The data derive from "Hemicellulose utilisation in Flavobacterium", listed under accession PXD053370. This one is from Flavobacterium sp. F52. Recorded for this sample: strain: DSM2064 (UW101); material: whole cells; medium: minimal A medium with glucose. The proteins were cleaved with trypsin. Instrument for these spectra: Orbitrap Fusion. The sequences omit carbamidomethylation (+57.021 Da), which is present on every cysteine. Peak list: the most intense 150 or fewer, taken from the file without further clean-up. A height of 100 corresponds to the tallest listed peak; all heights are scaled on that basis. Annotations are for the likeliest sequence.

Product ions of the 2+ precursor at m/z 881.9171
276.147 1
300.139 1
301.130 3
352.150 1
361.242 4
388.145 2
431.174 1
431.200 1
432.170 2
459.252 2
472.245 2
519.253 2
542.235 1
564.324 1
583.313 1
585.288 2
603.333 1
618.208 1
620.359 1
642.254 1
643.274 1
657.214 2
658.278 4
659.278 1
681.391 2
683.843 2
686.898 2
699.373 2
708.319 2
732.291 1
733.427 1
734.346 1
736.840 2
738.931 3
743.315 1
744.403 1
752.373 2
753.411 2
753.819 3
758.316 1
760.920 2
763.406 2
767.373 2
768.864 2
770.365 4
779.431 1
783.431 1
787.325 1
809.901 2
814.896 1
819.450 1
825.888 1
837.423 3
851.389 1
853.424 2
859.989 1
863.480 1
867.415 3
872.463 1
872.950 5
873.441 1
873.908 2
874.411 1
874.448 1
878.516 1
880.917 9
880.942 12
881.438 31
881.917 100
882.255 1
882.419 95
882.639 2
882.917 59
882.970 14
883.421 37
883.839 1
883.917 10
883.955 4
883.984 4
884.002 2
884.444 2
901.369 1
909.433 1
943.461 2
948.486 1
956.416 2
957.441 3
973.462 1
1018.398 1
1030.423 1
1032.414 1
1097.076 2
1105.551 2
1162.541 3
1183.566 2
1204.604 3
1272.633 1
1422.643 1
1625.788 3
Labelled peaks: 301.130 = b2, 361.242 = y3, 658.278 = b5, 659.278 = b5 M+1, 743.315 = b12-H2O²⁺, 787.325 = b6, 881.917 = precursor²⁺, 882.419 = precursor²⁺ M+1, 882.917 = precursor²⁺ M+2, 883.421 = precursor²⁺ M+3, 901.369 = b7, 1032.414 = b8, 1105.551 = y9, 1204.604 = y10, 1625.788 = y13
Candidate: HYEEVENMLQETLK
Estimated confidence: very strong, 99%
Other contenders: none found
Modifications: none
Chemical formula: C76H119N19O27S
Bond coverage: 8 of 13
Measured neutral mass: 1761.820 Da
Order not fixed by the main ion series: L9-E11, T12-K14